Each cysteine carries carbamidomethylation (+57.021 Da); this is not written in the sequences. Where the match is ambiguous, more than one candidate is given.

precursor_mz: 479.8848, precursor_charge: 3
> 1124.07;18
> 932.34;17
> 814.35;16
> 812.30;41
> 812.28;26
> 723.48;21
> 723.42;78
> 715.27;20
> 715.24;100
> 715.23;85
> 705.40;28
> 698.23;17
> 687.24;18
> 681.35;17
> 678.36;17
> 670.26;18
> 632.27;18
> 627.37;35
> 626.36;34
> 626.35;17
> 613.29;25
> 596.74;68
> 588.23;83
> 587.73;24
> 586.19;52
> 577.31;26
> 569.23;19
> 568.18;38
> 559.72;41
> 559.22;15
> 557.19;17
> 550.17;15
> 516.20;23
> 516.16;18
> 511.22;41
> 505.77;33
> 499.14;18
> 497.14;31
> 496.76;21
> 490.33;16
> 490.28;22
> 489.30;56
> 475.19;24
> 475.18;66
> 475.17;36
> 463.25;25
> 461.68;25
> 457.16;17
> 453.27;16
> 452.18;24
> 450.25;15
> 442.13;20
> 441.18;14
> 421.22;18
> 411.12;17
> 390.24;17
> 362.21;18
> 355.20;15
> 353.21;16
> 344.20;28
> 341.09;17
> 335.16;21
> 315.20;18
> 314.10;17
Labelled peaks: 586.19 y4, 715.23 y5 +E, 723.42 b7, 362.21 b7(2+), 632.27 b11(2+), 568.18 y4-18, 705.40 b7-18, 353.21 b7-18(2+)
Proposed sequence: EPRALGVEDT[Phospho]DR (confidence 75%); or none of these (confidence 25%)
Neutral mass: 1436.633 Da

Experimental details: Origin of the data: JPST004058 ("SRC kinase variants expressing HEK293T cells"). Source organism: Homo sapiens. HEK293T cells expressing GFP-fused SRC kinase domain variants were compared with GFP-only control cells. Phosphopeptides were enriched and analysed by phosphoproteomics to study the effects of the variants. Experimental condition: strain: HEK293T; material: cell lysate; extract: TiO2 phosphopeptide enrichment. The digesting enzyme was trypsin.